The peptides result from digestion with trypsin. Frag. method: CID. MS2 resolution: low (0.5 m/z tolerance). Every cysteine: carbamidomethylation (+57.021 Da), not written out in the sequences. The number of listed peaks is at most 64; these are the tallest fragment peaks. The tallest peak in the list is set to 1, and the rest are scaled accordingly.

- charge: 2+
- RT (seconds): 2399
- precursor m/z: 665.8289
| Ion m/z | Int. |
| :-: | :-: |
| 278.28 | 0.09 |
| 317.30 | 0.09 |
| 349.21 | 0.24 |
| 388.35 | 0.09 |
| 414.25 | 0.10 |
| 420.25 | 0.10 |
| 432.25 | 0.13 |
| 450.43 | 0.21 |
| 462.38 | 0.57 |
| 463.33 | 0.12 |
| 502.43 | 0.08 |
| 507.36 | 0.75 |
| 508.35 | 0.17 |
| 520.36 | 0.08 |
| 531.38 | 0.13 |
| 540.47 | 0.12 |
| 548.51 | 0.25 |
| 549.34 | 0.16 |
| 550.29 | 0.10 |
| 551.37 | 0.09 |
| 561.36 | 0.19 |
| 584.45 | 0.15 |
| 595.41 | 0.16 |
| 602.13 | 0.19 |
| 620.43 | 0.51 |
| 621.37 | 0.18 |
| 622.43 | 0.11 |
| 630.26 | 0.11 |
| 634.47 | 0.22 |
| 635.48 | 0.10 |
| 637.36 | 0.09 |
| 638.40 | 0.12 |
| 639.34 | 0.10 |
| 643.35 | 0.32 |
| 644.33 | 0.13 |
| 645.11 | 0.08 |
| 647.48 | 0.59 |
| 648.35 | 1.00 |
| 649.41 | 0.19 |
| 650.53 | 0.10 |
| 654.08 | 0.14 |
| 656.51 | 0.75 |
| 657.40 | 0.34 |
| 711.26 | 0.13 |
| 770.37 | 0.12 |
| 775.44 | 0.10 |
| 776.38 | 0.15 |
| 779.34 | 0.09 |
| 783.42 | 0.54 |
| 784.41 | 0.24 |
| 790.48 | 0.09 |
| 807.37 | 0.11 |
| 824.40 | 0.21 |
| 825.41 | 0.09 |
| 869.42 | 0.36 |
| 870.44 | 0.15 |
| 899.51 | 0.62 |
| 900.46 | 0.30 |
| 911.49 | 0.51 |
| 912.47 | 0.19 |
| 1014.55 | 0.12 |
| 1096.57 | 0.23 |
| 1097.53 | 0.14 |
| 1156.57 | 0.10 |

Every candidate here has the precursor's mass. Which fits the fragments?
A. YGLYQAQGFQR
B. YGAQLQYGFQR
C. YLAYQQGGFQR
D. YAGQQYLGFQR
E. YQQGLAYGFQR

Answer: D (YAGQQYLGFQR). Totals of matched b and y ions: 6 for A, 8 for B, 6 for C, 13 for D and 8 for E.

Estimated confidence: 0.99
What each peak is: b4 at 420.25, y3-H2O at 432.25, y3 at 450.43, y4 at 507.36, y4 isotope at 508.35, y10++ at 584.45, y5 at 620.43, y5 isotope at 621.37, precursor-H2O++ at 656.51, b6 at 711.26, y6 at 783.42, y6 isotope at 784.41, b7-NH3 at 807.37, b7 at 824.40, b7 isotope at 825.41, y7 at 911.49, y7 isotope at 912.47, y9 at 1096.57, y9 isotope at 1097.53, b10 at 1156.57